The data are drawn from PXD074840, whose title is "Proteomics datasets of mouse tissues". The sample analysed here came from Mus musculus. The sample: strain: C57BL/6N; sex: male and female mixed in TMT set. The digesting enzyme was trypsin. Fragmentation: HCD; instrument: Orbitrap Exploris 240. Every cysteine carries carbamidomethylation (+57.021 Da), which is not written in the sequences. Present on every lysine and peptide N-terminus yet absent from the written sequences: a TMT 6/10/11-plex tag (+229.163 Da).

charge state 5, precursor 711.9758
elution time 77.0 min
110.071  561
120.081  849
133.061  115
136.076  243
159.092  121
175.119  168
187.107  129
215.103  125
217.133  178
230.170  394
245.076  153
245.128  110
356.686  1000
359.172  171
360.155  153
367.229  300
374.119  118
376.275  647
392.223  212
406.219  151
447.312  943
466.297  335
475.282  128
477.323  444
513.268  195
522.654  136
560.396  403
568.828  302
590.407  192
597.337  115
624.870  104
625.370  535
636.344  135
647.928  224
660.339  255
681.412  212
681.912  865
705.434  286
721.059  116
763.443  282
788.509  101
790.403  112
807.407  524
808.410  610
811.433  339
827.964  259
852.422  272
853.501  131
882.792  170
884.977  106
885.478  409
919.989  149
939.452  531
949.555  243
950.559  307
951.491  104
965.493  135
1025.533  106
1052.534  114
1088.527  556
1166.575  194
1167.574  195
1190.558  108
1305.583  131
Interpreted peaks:
y1 +R	175.119
y5	636.344
y7 +SE	852.422
y8 +S	939.452
y10 +NH	1190.558
y11 +D	1305.583
y21^3	882.792
b1 +H	367.229
b2 +V	466.297
b3 +M	597.337
b4^2 +D	356.686
b5 +V	811.433
b5^2	406.219
b7 +VD	1025.533
b7^2	513.268
DEE internal	374.119
imm H	110.071
imm F	120.081
intact tag	230.170
Possible sequences:
- HVMDVVDEELSKLALLDNHSSEFNVTR 0.99
Modifications: only the fixed ones | Molecular formula: C149[13C]8H253N39[15N]2O50S | Calculated mass: 3554.8445 Da | Matched intensity: 33% | Bonds covered: 13 of 26 | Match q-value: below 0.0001 | Organism: Mus musculus